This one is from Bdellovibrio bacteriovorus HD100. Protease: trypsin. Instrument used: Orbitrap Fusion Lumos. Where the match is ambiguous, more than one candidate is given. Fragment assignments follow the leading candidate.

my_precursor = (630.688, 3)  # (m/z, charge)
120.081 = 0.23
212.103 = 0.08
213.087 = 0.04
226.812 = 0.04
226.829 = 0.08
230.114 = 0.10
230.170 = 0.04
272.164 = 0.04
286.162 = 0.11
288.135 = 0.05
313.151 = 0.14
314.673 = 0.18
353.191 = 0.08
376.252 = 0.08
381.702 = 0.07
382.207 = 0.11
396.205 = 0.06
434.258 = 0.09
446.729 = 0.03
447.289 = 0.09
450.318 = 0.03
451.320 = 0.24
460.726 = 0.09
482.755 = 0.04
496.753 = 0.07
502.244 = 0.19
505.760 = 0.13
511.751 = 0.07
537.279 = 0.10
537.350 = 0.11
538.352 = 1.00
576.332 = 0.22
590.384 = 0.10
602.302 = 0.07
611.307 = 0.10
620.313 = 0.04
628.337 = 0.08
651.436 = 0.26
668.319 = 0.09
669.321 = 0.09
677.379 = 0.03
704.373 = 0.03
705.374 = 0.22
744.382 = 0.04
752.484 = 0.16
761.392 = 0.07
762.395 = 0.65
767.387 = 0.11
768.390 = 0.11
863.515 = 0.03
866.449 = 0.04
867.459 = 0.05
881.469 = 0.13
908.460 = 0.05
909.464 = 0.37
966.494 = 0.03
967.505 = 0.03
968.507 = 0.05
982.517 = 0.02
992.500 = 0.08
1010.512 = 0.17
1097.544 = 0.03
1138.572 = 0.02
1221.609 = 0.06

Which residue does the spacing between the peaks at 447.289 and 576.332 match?
The match is glutamate (E): gap 129.043, residue mass 129.043.

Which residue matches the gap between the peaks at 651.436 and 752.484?
The gap equals 101.048 and corresponds to threonine (T), which has a residue mass of 101.048.

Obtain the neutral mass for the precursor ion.
1889.042 Da, which is the difference m/z − 1.00728 multiplied by 3.

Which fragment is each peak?
y1 +K(tmtpro) = 451.320; y2 +S = 538.352; y3 +I = 651.436; y4 +T = 752.484; b1 +(tmtpro)-A = 376.252; b2 +A = 447.289; b3 +E = 576.332; b4 +E = 705.374; b5 +G = 762.395; b6 +F = 909.464; b7 +T = 1010.512; b8 +Q = 1138.572; y5-NH3 = 863.515; b5-H2O = 744.382; b7-H2O = 992.500; b9-H2O = 1221.609; a4 = 677.379; a6 = 881.469; a7 = 982.517; int(TQ-H2O) = 212.103; int(TQ) = 230.114; Imm-F = 120.081

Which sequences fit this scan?
  (tmtpro)-AAEEGFTQTISK(tmtpro) | firm
Likely co-fragmented peptide: (tmtpro)-EHGYETVVMGASFR/3 at m/z 629.65, with y5 = 537.279; b3 = 628.337; y6 = 668.319; y7 = 767.387; y9 = 967.505